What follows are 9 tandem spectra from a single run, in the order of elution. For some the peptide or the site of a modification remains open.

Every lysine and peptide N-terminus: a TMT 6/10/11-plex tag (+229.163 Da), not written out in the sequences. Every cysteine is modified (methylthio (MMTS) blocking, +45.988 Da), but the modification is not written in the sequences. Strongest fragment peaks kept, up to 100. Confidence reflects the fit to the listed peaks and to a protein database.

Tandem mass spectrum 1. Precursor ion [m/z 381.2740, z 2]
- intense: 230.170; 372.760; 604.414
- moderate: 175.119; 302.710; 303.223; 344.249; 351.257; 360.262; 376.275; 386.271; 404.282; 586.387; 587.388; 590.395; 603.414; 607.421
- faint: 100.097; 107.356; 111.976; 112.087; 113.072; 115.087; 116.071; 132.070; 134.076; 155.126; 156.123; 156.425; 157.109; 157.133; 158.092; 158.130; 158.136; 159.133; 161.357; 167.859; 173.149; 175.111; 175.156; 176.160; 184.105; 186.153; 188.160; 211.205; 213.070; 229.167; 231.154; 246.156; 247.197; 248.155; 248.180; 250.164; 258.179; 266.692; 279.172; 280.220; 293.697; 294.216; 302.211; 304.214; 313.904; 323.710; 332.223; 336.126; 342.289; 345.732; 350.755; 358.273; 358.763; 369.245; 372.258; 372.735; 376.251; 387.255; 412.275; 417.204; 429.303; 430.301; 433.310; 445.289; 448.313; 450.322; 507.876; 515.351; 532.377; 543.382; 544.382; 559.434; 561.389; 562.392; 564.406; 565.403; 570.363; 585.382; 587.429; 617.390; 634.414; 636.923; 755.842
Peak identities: no assignments
Proposed peptide: unassigned

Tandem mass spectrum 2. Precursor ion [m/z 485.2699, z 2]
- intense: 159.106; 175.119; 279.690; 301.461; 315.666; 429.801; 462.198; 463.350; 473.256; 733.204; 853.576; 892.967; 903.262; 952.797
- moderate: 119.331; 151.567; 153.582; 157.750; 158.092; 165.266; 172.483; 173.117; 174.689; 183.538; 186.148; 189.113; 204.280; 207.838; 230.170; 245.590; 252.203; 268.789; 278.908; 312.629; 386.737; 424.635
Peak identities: no assignments
Proposed peptide: unidentified

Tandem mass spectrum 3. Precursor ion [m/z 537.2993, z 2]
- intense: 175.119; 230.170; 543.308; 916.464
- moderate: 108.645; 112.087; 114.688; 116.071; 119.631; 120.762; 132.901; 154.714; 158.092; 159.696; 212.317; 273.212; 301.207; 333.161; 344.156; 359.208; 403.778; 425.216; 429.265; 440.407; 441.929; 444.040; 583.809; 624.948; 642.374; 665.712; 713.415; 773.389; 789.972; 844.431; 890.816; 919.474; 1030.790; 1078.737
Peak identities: y1 (175.119) | y7 (773.389) | b1 (301.207) | b2 (429.265) | b3 (543.308) | b4 (642.374) | b5 (713.415) | y1-NH3 (158.092) | y3-NH3 (344.156) | a1 (273.212) | Imm-R-NH3 (112.087) | whole tag (230.170)
Proposed peptide: AQNVAGER, probability 85%; none of these, probability 15%
Precursor mass error: +1.2 ppm; Explained intensity: 46%; Cleavages seen: 6 of 7; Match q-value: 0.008

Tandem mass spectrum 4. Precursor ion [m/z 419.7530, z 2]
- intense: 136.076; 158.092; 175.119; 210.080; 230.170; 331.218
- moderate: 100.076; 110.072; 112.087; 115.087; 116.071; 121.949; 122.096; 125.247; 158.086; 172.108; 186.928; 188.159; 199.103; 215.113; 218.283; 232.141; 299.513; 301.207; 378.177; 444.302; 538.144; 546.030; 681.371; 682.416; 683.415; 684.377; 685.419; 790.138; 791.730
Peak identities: no assignments
Proposed peptide: unassigned

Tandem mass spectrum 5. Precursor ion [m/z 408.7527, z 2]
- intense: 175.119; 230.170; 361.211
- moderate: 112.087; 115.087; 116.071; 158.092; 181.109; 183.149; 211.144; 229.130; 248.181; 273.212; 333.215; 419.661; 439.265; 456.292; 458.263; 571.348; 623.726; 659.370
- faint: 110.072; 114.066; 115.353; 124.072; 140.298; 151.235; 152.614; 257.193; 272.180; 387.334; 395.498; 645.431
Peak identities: no assignments
Proposed peptide: none found

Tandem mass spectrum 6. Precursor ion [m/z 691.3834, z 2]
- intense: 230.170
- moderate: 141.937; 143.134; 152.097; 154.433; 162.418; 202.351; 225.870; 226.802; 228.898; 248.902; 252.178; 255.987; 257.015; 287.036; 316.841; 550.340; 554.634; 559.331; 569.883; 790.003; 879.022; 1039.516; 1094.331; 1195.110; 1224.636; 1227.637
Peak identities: y3 (550.340) | y8 (1039.516) | b3 (559.331) | whole tag (230.170)
Proposed peptide: IDTSADSSK, probability 50%; none of these, probability 50%

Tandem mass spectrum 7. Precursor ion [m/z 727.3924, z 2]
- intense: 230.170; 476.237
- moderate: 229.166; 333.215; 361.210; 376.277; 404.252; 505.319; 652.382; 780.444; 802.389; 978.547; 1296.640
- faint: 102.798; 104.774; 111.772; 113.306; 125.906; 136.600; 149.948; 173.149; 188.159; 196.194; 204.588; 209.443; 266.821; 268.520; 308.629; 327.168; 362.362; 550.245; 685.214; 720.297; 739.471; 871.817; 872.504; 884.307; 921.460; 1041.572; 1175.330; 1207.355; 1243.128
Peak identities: y1 (376.277) | y2 (505.319) | y3 (652.382) | y5 (780.444) | y7 (978.547) | b1 (361.210) | b2 (476.237) | b6 (802.389) | a1 (333.215) | int PTGA (327.168) | whole tag (230.170)
Proposed peptide: MDPTGAFEK, probability 90%
Precursor mass error: +1.0 ppm; Explained intensity: 59%; Cleavages seen: 6 of 8; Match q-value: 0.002

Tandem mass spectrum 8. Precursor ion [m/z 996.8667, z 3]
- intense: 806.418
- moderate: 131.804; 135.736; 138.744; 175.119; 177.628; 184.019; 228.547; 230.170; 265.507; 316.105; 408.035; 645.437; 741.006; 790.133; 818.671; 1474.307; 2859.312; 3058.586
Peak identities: no assignments
Proposed peptide: unassigned

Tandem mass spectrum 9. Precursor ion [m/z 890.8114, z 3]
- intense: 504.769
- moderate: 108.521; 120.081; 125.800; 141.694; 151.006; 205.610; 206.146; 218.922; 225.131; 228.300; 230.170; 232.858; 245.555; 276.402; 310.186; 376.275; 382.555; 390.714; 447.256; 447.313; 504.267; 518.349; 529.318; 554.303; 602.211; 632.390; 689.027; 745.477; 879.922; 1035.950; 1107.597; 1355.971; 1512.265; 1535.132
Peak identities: no assignments
Proposed peptide: unassigned

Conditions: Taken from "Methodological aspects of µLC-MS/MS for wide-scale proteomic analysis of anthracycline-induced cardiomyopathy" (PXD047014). The sample was sourced from Oryctolagus cuniculus. Sample details: strain: New Zealand White; material: left ventricular myocardium; tmt channels: daunorubicin-treated and saline control, 3 animals each. Cleaved with trypsin. Acquired on Q Exactive with HCD.